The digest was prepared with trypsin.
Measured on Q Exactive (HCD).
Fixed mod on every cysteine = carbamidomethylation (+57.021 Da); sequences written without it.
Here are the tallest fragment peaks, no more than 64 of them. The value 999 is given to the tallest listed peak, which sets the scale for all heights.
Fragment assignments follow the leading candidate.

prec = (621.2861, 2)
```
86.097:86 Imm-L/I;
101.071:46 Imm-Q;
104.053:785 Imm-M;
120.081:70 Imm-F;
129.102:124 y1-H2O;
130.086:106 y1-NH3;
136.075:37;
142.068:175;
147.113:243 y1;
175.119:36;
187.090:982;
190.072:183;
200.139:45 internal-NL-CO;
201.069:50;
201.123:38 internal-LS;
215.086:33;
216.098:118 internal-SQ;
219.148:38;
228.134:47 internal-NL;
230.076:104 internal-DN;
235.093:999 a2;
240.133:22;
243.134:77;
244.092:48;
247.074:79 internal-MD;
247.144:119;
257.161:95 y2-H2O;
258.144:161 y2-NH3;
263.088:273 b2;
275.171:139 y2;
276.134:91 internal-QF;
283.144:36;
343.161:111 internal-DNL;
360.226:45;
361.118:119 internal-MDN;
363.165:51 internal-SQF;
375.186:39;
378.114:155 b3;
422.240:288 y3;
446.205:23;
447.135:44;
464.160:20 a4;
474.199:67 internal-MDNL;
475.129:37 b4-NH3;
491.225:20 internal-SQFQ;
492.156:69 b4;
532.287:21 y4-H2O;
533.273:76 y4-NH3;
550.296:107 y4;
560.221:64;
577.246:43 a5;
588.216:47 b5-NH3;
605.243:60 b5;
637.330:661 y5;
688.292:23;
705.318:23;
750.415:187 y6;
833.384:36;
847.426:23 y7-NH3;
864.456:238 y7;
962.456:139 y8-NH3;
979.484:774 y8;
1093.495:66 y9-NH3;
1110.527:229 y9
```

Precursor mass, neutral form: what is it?
With 1.00728 as the proton mass, (m/z − 1.00728) × 2 = 1240.558 Da.

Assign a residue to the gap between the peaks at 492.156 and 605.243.
The separation is 113.087, consistent with leucine or isoleucine (L/I) at residue mass 113.084.

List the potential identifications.
MMDNLSQFQK
Match confidence: firm
Competing matches: none

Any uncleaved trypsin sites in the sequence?
None were missed.

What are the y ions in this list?
y1, y2, y3, y4, y5, y6, y7, y8 and y9.